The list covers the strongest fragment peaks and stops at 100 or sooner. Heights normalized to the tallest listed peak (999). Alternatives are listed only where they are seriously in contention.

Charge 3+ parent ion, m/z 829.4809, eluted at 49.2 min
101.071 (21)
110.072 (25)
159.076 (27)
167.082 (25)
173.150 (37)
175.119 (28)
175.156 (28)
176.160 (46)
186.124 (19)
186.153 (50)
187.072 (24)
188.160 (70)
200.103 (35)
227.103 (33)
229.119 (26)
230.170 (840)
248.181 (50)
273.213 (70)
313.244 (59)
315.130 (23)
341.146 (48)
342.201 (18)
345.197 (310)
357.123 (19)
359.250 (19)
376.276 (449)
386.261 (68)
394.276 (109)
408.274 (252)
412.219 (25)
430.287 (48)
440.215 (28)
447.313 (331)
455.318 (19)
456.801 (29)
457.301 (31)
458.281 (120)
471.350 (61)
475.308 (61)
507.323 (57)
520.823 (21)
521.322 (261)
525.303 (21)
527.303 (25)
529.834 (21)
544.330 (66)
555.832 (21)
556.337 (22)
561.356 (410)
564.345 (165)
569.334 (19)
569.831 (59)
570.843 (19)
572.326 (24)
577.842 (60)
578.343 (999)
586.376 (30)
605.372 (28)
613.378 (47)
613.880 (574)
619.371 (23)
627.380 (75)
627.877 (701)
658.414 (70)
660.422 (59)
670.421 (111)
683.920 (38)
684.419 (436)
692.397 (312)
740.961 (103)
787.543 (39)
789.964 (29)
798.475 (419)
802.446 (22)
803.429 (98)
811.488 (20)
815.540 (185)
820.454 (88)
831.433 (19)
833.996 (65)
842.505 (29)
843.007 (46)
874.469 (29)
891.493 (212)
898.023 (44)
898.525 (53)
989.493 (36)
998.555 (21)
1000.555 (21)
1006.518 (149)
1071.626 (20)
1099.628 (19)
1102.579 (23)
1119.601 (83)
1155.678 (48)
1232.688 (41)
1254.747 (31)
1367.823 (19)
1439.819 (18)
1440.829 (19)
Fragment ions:
mz,ion
376.276,y(1) +K(+229.16)
447.313,y(2) +A
561.356,y(3) +N
692.397,y(4) +M
820.454,y(5) +Q
891.493,y(6) +A
1006.518,y(7) +D
1119.601,y(8) +L
1232.688,y(9) +L
1071.626,y(15)(2+)
345.197,b(1) +(+229.16)-D
458.281,b(2) +L
815.540,b(3) +K(+229.16)
408.274,b(3)(2+)
456.801,b(4)(2+) +P
521.322,b(5)(2+) +E
1155.678,b(6) +N
578.343,b(6)(2+)
1254.747,b(7) +V
627.877,b(7)(2+)
1367.823,b(8) +L
684.419,b(8)(2+)
740.961,b(9)(2+) +L
798.475,b(10)(2+) +D
833.996,b(11)(2+) +A
898.023,b(12)(2+) +Q
359.250,y(1)-17
544.330,y(3)-17
803.429,y(5)-17
874.469,y(6)-17
989.493,y(7)-17
1102.579,y(8)-17
569.334,b(6)-18(2+)
569.831,b(6)-17(2+)
789.964,b(10)-17(2+)
430.287,a(2)
787.543,a(3)
159.076,internal-DA-28
187.072,internal-DA
200.103,internal-AQ
227.103,internal-PE
229.119,internal-LD
315.130,internal-DAQ
341.146,internal-PEN
342.201,internal-LLD
440.215,internal-PENV
455.318,internal-K(+229.16)P
471.350,internal-LK(+229.16)
101.071,immonium Q
230.170,tag ion
457.301,b(4)(2+) isotope
898.525,b(12)(2+) isotope
Plausible peptides:
1. (+229.16)-DLK(+229.16)PENVLLDAQMNAK(+229.16) (prob. 0.99)
Modifications: a TMT 6/10/11-plex tag on the N-terminus, a TMT 6/10/11-plex tag on K3 and a TMT 6/10/11-plex tag on K16
Formula: C101[13C]12H191N24[15N]3O32S
Mass error: +1.0 ppm
Explained intensity: 76%
Cleavages seen: 15 of 15
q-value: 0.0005
Source protein: 5'-AMP-activated protein kinase catalytic subunit alpha-2 (Prkaa2, Q8BRK8)
Protein's organism: Mus musculus

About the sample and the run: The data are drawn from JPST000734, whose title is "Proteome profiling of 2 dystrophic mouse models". organism=Mus musculus. Sample conditions: strain: C57BL/6 background; material: tibialis anterior muscle; health: mixed: healthy and Duchenne muscular dystrophy models; multiplexed genotypes: wild type, mdx, mdx52 (3 mice each); fraction: IEF fraction 47. Enzymatic digestion was performed using trypsin. MS2 spectra: HCD, acquired on Q Exactive.